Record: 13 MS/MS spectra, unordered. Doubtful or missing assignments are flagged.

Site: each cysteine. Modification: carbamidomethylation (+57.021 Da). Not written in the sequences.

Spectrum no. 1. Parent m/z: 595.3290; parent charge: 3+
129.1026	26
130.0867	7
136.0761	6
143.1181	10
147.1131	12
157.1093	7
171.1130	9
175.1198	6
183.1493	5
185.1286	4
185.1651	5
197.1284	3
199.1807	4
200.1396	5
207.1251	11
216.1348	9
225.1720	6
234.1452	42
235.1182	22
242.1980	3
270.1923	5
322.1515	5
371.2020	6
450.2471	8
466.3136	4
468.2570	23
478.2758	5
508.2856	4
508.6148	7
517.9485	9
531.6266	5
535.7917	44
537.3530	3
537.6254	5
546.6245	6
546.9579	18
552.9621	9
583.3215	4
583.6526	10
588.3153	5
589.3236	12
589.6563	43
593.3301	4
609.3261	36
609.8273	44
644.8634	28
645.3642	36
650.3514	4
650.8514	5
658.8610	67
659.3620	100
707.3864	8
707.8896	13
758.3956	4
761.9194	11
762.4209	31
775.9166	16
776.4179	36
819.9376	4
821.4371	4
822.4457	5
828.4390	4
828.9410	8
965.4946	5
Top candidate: RIPVAFRDDFVPHSK
Chance of being right: 0.99
PTMs: none | Molecular formula: C82H126N24O21 | Monoisotopic mass: 1782.9529 Da | Mass error: +6.8 ppm | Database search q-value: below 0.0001 | Measured neutral mass: 1782.965 Da
Annotated peaks:
y1-H2O 129.10
y1-NH3 130.09
y1 147.11
b3-H2O 2+ 175.12
y2-H2O 216.13
y2 234.15
a2 242.20
b2 270.19
int(PHS) 322.15
y3 371.20
y4-H2O 450.25
b4 466.31
y4 468.26
b8 2+ 478.28
b9 2+ 535.79
b5 537.35
prec-H2O 3+ 589.32
prec-NH3 3+ 589.66
b10 2+ 609.33
b10 2+ isotope 609.83
b11-NH3 2+ 650.35
b11-NH3 2+ isotope 650.85
b11 2+ 658.86
b11 2+ isotope 659.36
b12 2+ 707.39
b12 2+ isotope 707.89
b13 2+ 775.92

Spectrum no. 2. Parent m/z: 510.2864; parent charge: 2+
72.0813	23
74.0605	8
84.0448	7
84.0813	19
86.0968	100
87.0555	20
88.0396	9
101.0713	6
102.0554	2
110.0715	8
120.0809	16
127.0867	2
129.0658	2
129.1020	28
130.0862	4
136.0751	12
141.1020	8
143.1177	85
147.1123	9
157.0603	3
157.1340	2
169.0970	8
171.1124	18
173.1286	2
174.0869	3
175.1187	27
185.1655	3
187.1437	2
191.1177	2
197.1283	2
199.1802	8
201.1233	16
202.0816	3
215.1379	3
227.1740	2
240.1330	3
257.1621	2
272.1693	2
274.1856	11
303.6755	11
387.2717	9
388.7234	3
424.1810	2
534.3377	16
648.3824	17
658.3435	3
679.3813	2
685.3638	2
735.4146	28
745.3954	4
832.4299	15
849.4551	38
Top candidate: GLNSNFIVR
Chance of being right: 0.99
PTMs: none | Molecular formula: C45H74N14O13 | Monoisotopic mass: 1018.5560 Da | Mass error: +2.2 ppm | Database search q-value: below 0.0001 | Measured neutral mass: 1018.558 Da
Annotated peaks:
imm. V 72.08
imm. L/I 86.10
imm. N 87.06
imm. F 120.08
a2 143.12
b2 171.11
int(NS-CO) 174.09
y1 175.12
int(NS) 202.08
a3 257.16
y2 274.19
y3 387.27
y4 534.34
y5 648.38
y6 735.41
y7-NH3 832.43
y7 849.46

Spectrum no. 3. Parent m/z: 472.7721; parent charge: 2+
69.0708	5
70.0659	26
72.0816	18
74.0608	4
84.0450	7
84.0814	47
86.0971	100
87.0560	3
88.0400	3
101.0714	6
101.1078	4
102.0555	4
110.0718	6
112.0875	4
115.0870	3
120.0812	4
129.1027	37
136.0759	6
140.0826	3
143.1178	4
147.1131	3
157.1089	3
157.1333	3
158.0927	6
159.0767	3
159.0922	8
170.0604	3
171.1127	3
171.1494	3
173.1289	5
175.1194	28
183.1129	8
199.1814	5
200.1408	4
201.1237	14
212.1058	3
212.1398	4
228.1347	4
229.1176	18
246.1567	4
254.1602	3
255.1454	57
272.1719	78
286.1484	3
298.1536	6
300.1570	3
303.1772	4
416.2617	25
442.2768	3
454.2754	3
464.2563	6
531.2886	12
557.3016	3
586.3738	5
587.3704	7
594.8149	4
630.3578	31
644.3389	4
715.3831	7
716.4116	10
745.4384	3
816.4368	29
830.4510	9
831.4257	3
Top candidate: KWVDLGAR
Chance of being right: 0.99
PTMs: none | Molecular formula: C43H69N13O11 | Monoisotopic mass: 943.5240 Da | Mass error: +6.0 ppm | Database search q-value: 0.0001 | Measured neutral mass: 943.530 Da
Annotated peaks:
imm. V 72.08
imm. K-NH3 84.08
imm. L/I 86.10
imm. D 88.04
a1 101.11
imm. R-NH3 112.09
y1-H2O 157.11
y1-NH3 158.09
imm. W 159.09
y1 175.12
y2 246.16
y3-NH3 286.15
b2-NH3 298.15
y3 303.18
y4 416.26
prec-NH3 2+ 464.26
y5 531.29
y6 630.36
y7 816.44

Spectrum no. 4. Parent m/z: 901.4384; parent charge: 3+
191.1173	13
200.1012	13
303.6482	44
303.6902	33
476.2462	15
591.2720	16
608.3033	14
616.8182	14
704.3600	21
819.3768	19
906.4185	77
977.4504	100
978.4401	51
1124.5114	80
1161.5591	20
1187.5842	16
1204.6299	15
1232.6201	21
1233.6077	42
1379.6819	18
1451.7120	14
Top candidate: TDLAQYRELAAFAQFASDLDEATR
Chance of being right: 0.90
PTMs: none | Molecular formula: C118H180N32O41 | Monoisotopic mass: 2701.2984 Da | Mass error: -1.8 ppm | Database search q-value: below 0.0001 | Measured neutral mass: 2701.293 Da
Annotated peaks:
int(AQ) 200.10
y4 476.25
y5 591.27
b11-NH3 2+ 608.30
b11 2+ 616.82
y6 704.36
y7 819.38
y8 906.42
b8 977.45
y10 1124.51
a11 1204.63
b11 1232.62
b12 1379.68

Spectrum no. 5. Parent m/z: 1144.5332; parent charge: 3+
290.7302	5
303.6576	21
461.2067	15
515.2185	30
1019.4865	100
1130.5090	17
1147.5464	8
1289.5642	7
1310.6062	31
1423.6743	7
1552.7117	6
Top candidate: DQSNAPLFDTAESDFGLAEIYQPNTFVGNDR
Chance of being right: 0.60
Measured neutral mass: 3430.578 Da
Annotated peaks:
y4 461.21
y9 1019.49
y10-NH3 1130.51
y10 1147.55
b12 1289.56
y11 1310.61
y12 1423.67
y13 1552.71

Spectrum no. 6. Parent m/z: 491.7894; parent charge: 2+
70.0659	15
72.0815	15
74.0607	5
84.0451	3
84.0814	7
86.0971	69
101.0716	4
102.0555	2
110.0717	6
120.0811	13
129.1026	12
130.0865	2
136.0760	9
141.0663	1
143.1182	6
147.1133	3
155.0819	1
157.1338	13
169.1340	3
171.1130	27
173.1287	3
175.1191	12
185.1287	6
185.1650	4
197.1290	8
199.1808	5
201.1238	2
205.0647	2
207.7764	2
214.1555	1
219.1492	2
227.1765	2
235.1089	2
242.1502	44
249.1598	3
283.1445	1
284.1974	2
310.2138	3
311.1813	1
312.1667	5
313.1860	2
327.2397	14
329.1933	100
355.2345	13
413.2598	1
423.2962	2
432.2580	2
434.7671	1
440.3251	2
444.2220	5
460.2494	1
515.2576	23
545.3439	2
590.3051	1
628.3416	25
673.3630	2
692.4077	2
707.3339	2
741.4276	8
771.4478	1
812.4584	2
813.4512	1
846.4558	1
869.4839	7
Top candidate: IGALIADPGR
Chance of being right: 0.99
PTMs: none | Molecular formula: C43H75N13O13 | Monoisotopic mass: 981.5607 Da | Mass error: +3.6 ppm | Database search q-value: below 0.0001 | Measured neutral mass: 981.564 Da
Annotated peaks:
imm. P 70.07
imm. L/I 86.10
a2 143.12
int(PG) 155.08
int(AL-CO) 157.13
b2 171.11
y1 175.12
int(AL) 185.13
int(LI-CO) 199.18
a3 214.16
int(LI) 227.18
b3 242.15
y3-H2O 311.18
y3-NH3 312.17
a4 327.24
y3 329.19
b4 355.23
y4 444.22
y5 515.26
y6 628.34
y7 741.43
y8 812.46
y9 869.48

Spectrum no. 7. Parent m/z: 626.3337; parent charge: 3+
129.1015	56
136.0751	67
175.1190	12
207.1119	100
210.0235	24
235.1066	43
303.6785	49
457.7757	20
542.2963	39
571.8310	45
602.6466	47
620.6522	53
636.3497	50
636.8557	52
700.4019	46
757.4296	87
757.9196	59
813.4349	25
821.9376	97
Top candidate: AYENKEVELASRVNVR
Chance of being right: 0.90
PTMs: none | Molecular formula: C80H133N25O27 | Monoisotopic mass: 1875.9803 Da | Mass error: -0.5 ppm | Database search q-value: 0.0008 | Measured neutral mass: 1875.979 Da
Annotated peaks:
imm. Y 136.08
y1 175.12
a2 207.11
b2 235.11
y8 2+ 457.78
y10 2+ 571.83
y15 3+ 602.65
prec-NH3 3+ 620.65
y11 2+ 636.35
y11 2+ isotope 636.86
y12 2+ 700.40
y13 2+ 757.43
y14-NH3 2+ 813.43
y14 2+ 821.94

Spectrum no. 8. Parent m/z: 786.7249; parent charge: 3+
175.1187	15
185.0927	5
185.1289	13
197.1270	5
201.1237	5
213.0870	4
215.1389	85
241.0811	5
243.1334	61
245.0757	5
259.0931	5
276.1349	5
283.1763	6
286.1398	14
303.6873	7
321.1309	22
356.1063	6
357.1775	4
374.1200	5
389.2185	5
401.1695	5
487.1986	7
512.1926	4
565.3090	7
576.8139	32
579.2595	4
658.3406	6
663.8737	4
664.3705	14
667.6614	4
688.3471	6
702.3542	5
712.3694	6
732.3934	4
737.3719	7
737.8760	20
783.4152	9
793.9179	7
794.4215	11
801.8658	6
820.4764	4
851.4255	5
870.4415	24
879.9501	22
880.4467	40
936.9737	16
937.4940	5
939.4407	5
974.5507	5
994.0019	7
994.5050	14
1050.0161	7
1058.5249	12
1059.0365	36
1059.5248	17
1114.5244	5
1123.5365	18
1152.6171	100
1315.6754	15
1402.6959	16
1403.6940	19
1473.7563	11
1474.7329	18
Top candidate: IEEDLGDIASYPGKSAFYNLR
Chance of being right: 0.99
PTMs: none | Molecular formula: C106H160N26O35 | Monoisotopic mass: 2357.1539 Da | Mass error: -0.5 ppm | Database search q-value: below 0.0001 | Measured neutral mass: 2357.153 Da
Annotated peaks:
y1 175.12
int(IA) 185.13
a2 215.14
int(EE-H2O) 241.08
b2 243.13
int(ED) 245.08
int(EE) 259.09
int(PGK) 283.18
int(DLG) 286.14
int(EED-H2O) 356.11
int(GDIA) 357.18
int(EED) 374.12
b4 487.20
y4 565.31
y10 2+ 576.81
y11 2+ 658.34
y5 712.37
y13 2+ 737.37
y6 783.42
y14 2+ 793.92
y14 2+ isotope 794.42
y15 2+ 851.43
y7 870.44
y16 2+ 879.95
y16 2+ isotope 880.45
y18 2+ 994.00
y18 2+ isotope 994.51
y19-NH3 2+ 1050.02
y19 2+ 1058.52
y20-NH3 2+ 1114.52
y10 1152.62
y11 1315.68
y12 1402.70
y12 isotope 1403.69
y13 1473.76

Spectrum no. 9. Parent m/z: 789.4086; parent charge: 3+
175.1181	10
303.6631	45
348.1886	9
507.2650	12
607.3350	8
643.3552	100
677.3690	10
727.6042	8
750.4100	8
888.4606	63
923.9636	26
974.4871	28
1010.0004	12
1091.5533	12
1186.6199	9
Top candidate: AIYATAFEVDPTWLVEAASRR
Chance of being right: 0.90
PTMs: none | Molecular formula: C108H164N28O32 | Monoisotopic mass: 2365.2066 Da | Mass error: -1.1 ppm | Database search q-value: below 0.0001 | Measured neutral mass: 2365.204 Da
Annotated peaks:
y1 175.12
b3 348.19
y11 2+ 643.36
y13 2+ 750.41
y15 2+ 888.46
y16 2+ 923.96
y17 2+ 974.49
y18 2+ 1010.00
y19 2+ 1091.55

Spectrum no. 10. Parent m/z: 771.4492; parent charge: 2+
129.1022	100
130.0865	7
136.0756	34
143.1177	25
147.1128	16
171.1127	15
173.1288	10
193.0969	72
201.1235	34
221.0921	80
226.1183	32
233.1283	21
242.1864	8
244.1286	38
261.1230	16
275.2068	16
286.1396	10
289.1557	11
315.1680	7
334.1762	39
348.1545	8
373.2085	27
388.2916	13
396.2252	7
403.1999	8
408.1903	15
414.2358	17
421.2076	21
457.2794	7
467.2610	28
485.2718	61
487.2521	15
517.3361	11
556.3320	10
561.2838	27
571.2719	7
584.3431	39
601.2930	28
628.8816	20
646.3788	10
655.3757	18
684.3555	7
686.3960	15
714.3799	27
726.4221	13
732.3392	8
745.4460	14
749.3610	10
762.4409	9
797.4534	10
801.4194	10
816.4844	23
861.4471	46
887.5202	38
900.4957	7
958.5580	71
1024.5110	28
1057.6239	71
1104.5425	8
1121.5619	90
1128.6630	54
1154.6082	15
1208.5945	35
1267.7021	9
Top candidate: GIDKAVAAAVEELKK
Chance of being right: 0.99
PTMs: none | Molecular formula: C68H120N18O22 | Monoisotopic mass: 1540.8825 Da | Mass error: +0.9 ppm | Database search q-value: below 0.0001 | Measured neutral mass: 1540.884 Da
Annotated peaks:
y1-H2O 129.10
y1-NH3 130.09
a2 143.12
y1 147.11
b2 171.11
int(LK) 242.19
int(DK) 244.13
y2 275.21
b3 286.14
int(DKA) 315.17
y3 388.29
b4-H2O 396.23
b4 414.24
a5 457.28
b5-H2O 467.26
b5 485.27
y4 517.34
b6 584.34
y12 2+ 628.88
y5 646.38
b7 655.38
y13 2+ 686.40
b8 726.42
y6 745.45
prec-H2O 2+ 762.44
b9 797.45
y7 816.48
y8 887.52
y9 958.56
y10 1057.62
y11 1128.66
b12 1154.61
b13 1267.70
Probably co-isolated: GYLSPYFINNPEK (2+), giving b2 221.09, b3 334.18, y3 373.21, b4 421.21, y4 487.25, y5 601.29, y6 714.38, y7 861.45, y8 1024.51, y9 1121.56, y10 1208.59

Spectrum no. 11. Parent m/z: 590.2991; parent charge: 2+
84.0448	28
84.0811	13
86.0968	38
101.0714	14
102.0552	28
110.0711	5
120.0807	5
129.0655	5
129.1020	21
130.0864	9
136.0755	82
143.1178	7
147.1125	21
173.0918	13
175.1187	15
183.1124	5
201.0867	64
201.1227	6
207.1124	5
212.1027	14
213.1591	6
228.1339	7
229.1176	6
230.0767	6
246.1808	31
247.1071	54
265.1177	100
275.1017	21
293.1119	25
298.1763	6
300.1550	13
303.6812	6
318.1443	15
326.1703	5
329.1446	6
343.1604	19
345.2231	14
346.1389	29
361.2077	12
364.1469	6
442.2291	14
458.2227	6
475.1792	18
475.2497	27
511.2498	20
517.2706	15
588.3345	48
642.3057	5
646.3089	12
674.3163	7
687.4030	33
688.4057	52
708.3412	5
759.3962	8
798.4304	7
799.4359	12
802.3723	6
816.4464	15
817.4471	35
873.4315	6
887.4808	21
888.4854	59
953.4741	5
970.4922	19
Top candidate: EYAEVLNDVK
Chance of being right: 0.99
PTMs: none | Molecular formula: C52H82N12O19 | Monoisotopic mass: 1178.5819 Da | Mass error: +1.5 ppm | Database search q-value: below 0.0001 | Measured neutral mass: 1178.584 Da
Annotated peaks:
imm. E-H2O 84.04
imm. K-NH3 84.08
imm. L/I 86.10
a1 102.06
y1-H2O 129.10
y1-NH3 130.09
imm. Y 136.08
y1 147.11
int(AE-CO) 173.09
int(AE) 201.09
int(EV-CO) 201.12
int(VL) 213.16
int(LN) 228.13
int(EV) 229.12
int(ND) 230.08
y2 246.18
a2 265.12
b2-H2O 275.10
b2 293.11
int(AEV) 300.16
int(NDV) 329.14
int(LND) 343.16
b3-H2O 346.14
y3 361.21
b3 364.15
int(VLND) 442.23
y4-NH3 458.22
b4-H2O 475.18
y4 475.25
y5 588.33
y6 687.40
y7-H2O 798.43
y7 816.45
y8 887.48

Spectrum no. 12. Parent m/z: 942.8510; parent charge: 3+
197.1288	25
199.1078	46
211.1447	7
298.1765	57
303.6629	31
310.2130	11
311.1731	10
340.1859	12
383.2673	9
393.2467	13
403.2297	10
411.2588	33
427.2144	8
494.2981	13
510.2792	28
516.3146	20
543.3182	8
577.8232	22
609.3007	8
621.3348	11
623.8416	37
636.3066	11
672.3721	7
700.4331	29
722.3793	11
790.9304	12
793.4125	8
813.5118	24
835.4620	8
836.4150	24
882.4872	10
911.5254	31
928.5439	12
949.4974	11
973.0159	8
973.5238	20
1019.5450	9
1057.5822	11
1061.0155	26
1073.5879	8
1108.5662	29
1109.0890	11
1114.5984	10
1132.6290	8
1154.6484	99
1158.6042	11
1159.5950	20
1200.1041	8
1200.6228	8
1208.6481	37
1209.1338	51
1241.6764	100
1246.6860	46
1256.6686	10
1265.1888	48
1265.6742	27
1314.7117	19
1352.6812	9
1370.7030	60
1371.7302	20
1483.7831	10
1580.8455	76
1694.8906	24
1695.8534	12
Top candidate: TPVLTVAAEHLNPLDSPEDLALLIER
Chance of being right: 0.90
PTMs: none | Molecular formula: C126H208N32O41 | Monoisotopic mass: 2825.5175 Da | Mass error: +4.8 ppm | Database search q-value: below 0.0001 | Measured neutral mass: 2825.531 Da
Annotated peaks:
int(PV) 197.13
b2 199.11
int(PL) 211.14
b3 298.18
int(PVL) 310.21
a4 383.27
b4-H2O 393.25
b4 411.26
b5-H2O 494.30
b10 2+ 510.28
b12 2+ 623.84
b13 2+ 672.37
y14 2+ 790.93
b9 882.49
y17 2+ 973.02
b10 1019.55
y20 2+ 1108.57
b11 1132.63
y22-NH3 2+ 1200.10
y22 2+ 1208.65
b12 1246.69
y23-NH3 2+ 1256.67
y23 2+ 1265.19
y24 2+ 1314.71
y12-H2O 1352.68
y12 1370.70
y13 1483.78
y14 1580.85
y15 1694.89

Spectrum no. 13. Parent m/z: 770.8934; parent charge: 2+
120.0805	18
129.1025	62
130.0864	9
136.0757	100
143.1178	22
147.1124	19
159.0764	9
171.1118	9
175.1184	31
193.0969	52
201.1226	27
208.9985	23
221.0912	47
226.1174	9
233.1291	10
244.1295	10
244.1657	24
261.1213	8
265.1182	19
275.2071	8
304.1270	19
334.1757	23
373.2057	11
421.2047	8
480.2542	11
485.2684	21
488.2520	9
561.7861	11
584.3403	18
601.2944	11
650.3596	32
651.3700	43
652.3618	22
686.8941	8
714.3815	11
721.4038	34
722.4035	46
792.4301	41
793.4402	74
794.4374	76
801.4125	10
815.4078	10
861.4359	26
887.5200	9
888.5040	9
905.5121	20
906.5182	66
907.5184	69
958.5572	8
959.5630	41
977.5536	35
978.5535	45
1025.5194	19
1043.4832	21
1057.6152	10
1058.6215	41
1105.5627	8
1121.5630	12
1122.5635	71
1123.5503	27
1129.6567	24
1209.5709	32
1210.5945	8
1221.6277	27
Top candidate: GTYDQALAAGIAAYR
Chance of being right: 0.99
PTMs: none | Molecular formula: C68H105N19O22 | Monoisotopic mass: 1539.7682 Da | Mass error: +2.7 ppm | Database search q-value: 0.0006 | Measured neutral mass: 1539.772 Da
Annotated peaks:
imm. Y 136.08
b2 159.08
y1 175.12
b3-H2O 304.13
y4 480.25
y6 650.36
y7 721.40
y8 792.43
y9-NH3 888.50
y9 905.51
Probably co-isolated: GIDKAVAAAVEELKK (2+), giving y1 147.11, b2 171.11, y2 275.21, b5 485.27, b6 584.34, y8 887.52, y9 958.56, y10 1057.62

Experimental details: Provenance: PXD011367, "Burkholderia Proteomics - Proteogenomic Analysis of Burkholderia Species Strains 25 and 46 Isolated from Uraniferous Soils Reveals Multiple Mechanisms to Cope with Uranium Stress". Species sampled: Burkholderia sp. H5.7(2011). Experimental condition: strain: SRS-46; genome: SAMN08567954; material: cells; treatment: uranyl nitrate; dose: 1000 µM uranium; time: 1 day; medium: 4 M medium with 0.04% yeast extract. The enzyme used for digestion was trypsin. Acquisition instrument: Q Exactive.